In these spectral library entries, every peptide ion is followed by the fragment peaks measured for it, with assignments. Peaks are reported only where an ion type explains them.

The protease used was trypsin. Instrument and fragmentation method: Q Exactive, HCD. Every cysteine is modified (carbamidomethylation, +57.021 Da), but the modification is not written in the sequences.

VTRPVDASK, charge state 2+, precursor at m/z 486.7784
    873.478  8.7 y8
    826.442  15.1 b8
    808.430  6.3 b8-H2O
    798.449  18.0 a8
    739.411  27.2 b7
    711.417  4.7 a7
    668.374  100.0 b6
    616.330  9.2 y6
    553.347  5.4 b5
    525.351  6.6 a5
    477.773  4.4 precursor-H2O++
    437.246  5.3 y8++
    420.209  4.5 y4
    357.225  20.9 b3
    312.156  5.4 PVD internal
    305.182  25.5 y3
    287.171  4.0 y3-H2O
    234.145  30.7 y2
    216.134  16.8 y2-H2O
    201.123  5.3 b2
    197.129  4.4 PV internal
    173.129  8.0 a2
    169.133  4.3 PV-CO internal
    159.077  4.3 AS internal
    147.113  70.3 y1
    130.087  55.2 y1-NH3
    129.103  90.4 y1-H2O
    112.087  8.3 R-NH3 immonium
    101.108  8.0 K immonium
    84.081  81.0 K-NH3 immonium
    72.082  40.6 V immonium
    70.066  23.5 P immonium
Estimated confidence: 99%

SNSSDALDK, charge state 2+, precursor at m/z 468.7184
    735.355  10.7 y7
    648.319  5.3 y6
    561.287  10.0 y5
    446.261  12.9 y4
    387.188  4.7 SDAL internal
    375.225  8.4 y3
    361.135  9.5 SSDA internal
    300.156  5.3 DAL internal
    290.099  6.6 SSD internal
    274.103  6.1 SDA internal
    272.089  4.9 b3-NH3
    262.140  28.4 y2
    244.130  6.1 y2-H2O
    202.083  24.4 b2
    185.056  22.3 b2-NH3
    174.088  8.8 a2
    147.113  41.7 y1
    130.087  22.3 y1-NH3
    129.103  96.4 y1-H2O
    101.108  8.4 K immonium
    88.040  7.2 D immonium
    87.056  9.1 N immonium
    86.097  51.1 L/I immonium
    84.082  100.0 K-NH3 immonium
Estimated confidence: 99%

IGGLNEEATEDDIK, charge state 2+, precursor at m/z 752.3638
    1390.634  12.2 y13
    1163.508  35.5 y10
    1146.481  8.5 y10-NH3
    1049.464  25.5 y9
    1031.452  8.6 y9-H2O
    920.421  45.9 y8
    902.411  12.4 y8-H2O
    791.379  62.5 y7
    720.341  35.5 y6
    567.277  6.7 b6-NH3
    461.152  19.1 TEDD internal
    444.173  7.1 NEEA internal
    438.235  13.2 b5-NH3
    375.224  21.7 y3
    373.135  14.5 NEE internal
    342.177  9.8 GGLN internal
    260.197  53.4 y2
    259.093  7.2 EE internal
    245.077  8.0 ED internal
    244.093  25.7 NE internal
    241.082  7.5 EE-H2O internal
    229.118  6.5 DI internal
    228.135  100.0 b3
    226.082  12.4 NE-H2O internal
    217.082  14.8 ED-CO internal
    216.098  14.4 NE-CO internal
    201.124  13.7 DI-CO internal
    200.140  14.7 a3
    171.113  40.2 b2
    147.113  46.0 y1
    143.118  27.0 a2
    130.087  25.3 y1-NH3
    129.103  52.5 y1-H2O
Estimated confidence: 99%